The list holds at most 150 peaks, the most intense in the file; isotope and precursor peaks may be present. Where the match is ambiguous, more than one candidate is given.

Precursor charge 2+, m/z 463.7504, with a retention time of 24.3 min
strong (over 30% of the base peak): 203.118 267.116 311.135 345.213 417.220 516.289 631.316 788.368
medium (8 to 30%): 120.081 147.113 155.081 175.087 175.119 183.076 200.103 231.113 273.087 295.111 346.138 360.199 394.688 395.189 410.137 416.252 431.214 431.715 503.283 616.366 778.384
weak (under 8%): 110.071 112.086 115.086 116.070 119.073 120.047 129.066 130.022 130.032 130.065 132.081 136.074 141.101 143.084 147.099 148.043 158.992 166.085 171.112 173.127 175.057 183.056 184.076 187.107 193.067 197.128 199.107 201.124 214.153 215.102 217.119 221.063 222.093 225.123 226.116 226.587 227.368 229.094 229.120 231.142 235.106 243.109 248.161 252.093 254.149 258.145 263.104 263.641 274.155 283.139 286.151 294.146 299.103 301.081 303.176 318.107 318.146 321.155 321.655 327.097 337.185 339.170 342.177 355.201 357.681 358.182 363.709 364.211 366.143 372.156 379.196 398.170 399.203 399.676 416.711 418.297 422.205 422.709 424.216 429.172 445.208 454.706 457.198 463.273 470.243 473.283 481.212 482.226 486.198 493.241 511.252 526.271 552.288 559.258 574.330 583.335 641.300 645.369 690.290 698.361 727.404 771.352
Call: [Gln->pyro-Glu]-QAQLSAPTK
How sure: firm, 99%
Formula: C40H67N11O14
Theoretical neutral mass: 925.4869 Da
Mass error: -0.7 ppm
Intensity explained: 17%
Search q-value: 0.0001
Organism: Homo sapiens
Residues the ladder does not order: Q1-A2
Ion assignments: 311.14 = b(3), 345.21 = y(3), 503.28 = y(5), 616.37 = y(6), 416.25 = y(4), 183.08 = b(2), 155.08 = a(2), 147.11 = y(1), 727.40 = y(7)-NH3, 248.16 = y(2), 363.71 = y(7)-H2O^2+, 283.14 = a(3), 493.24 = b(5)-H2O, 364.21 = y(7)-H2O^2+ isotope, 424.22 = b(4), 511.25 = b(5)
Further peaks fit a co-eluting peptide: M[Oxidation]FDVGGQR, 2+, precursor 463.21. Ions: 175.12 = y(1), 295.11 = b(2), 303.18 = y(2), 360.20 = y(3), 410.14 = b(3), 417.22 = y(4), 516.29 = y(5), 631.32 = y(6), 778.38 = y(7)

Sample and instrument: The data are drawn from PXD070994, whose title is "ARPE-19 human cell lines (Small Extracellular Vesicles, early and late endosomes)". Organism: Homo sapiens. The sample: strain: ARPE-19; material: small extracellular vesicles. The proteins had been digested by trypsin. Acquisition instrument: Q Exactive HF.